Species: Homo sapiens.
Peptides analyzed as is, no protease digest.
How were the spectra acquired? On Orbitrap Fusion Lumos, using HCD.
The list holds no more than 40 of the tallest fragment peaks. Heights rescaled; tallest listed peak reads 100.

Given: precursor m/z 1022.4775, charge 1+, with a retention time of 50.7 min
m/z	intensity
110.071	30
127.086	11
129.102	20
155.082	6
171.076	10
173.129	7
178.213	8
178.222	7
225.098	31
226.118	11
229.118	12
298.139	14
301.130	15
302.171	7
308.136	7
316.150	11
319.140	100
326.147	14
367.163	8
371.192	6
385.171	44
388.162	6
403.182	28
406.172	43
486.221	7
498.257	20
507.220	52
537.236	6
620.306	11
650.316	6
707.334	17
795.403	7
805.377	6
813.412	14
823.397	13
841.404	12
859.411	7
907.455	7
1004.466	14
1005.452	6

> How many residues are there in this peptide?
The peptide is 9 residues long.

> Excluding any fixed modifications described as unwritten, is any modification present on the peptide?
Modifications to report: none.

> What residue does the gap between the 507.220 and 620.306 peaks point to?
For a gap of 113.086, the match is leucine or isoleucine (L/I), with residue mass 113.084.

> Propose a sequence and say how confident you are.
- DSISITSHY - almost certain, 98%

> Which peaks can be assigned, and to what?
319.14 y2
507.22 y4
385.17 b4-H2O
406.17 y3
225.10 int. SH
110.07 immonium H
403.18 b4
498.26 b5-H2O
707.33 y6
301.13 y2-H2O
326.15 int. TSH
1004.47 precursor-H2O
813.41 a8
823.40 b8-H2O
841.40 b8
620.31 y5
316.15 b3
308.14 int. TSH-H2O
302.17 int. SIT
907.46 y8
388.16 y3-H2O
1005.45 precursor-NH3

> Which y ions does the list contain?
y2, y3, y4, y5, y6 and y8.